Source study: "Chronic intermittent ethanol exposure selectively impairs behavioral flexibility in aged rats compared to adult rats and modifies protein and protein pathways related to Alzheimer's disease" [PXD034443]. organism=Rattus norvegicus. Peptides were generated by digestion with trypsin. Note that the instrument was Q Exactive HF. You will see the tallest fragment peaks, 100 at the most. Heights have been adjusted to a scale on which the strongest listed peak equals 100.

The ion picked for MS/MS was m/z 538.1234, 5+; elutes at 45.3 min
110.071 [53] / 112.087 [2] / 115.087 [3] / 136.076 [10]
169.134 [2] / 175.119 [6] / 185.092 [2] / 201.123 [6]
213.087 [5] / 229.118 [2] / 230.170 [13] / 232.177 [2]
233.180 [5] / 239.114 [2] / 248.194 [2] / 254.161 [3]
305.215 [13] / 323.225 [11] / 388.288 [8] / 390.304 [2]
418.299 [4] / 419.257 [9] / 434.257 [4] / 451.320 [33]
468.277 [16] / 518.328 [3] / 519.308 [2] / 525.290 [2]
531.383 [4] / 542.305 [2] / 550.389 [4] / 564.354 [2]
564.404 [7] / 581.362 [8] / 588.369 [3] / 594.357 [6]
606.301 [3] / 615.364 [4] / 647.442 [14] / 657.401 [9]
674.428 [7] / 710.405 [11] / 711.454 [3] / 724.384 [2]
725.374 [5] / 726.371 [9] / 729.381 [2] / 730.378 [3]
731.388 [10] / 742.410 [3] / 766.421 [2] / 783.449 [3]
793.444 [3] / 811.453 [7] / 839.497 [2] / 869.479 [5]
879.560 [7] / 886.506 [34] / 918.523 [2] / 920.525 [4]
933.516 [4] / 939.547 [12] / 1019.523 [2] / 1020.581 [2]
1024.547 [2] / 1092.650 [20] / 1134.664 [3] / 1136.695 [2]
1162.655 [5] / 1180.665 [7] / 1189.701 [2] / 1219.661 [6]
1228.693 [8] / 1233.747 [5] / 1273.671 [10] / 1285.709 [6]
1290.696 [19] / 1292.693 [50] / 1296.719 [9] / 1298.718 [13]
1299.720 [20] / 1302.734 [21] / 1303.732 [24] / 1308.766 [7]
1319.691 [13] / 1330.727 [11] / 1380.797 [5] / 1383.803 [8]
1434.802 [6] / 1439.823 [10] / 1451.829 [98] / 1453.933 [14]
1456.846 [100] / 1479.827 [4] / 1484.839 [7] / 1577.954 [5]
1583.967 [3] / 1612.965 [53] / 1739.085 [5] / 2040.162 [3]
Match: [+304.2071]-YLETHPRPPK[+304.2071]PDPVK[+304.2071] [0.99]
Mods: a TMTpro tag on the N-terminus, a TMTpro tag on K10 and a TMTpro tag on K15
Formula: C106[13C]21H203N25[15N]6O31
Theoretical neutral mass: 2685.5788 Da
Precursor error: +0.7 ppm
Matched intensity: 21%
Bond coverage: 9 of 14
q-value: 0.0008
From protein: Metastasis-associated protein MTA1 (Mta1, Q62599)
Location: 540-554
Protein's organism: Rattus norvegicus
Measured neutral mass: 2685.581 Da
Peak assignments: 110.071: imm H, 451.320: y1, 1299.720: b8 M+1, 468.277: b1, 647.442: y3, 305.215: intact tag, 1298.718: b8, 710.405: b3, 136.076: imm Y, 581.362: b2, 811.453: b4, 1739.085: y10, 550.389: y2, 793.444: b4-H2O, 2040.162: b12, 1020.581: b12^2, 112.087: imm R-NH3